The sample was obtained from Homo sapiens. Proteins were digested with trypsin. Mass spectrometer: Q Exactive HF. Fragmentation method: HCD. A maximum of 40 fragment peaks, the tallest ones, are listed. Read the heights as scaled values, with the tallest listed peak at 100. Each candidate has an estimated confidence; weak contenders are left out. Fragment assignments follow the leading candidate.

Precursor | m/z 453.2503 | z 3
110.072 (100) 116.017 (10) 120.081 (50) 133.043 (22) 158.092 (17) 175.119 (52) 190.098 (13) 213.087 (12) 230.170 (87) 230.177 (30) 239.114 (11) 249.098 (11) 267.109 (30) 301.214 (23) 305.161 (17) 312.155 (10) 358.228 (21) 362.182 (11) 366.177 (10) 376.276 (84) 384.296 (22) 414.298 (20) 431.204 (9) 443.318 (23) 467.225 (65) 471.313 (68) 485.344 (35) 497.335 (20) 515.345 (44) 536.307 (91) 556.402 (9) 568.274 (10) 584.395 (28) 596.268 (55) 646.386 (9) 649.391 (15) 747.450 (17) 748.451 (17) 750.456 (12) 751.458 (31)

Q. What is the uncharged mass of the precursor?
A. First m/z − 1.00728, then × 3: 1356.729 Da.

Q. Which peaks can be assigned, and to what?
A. imm(H) 110.072 | imm(C(cam)) 133.043 | b2-H2O 213.087 | whole tag 230.170 | b3-H2O 312.155 | internal-VHE 366.177 | y1 376.276 | b4 467.225 | y2 536.307 | a5 568.274 | b5 596.268 | y3 649.391

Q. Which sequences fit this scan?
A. [Acetyl]-STVHEILC[Carbamidomethyl]K[TMT6plex]
Conf.: 0.99
Could also be: nothing close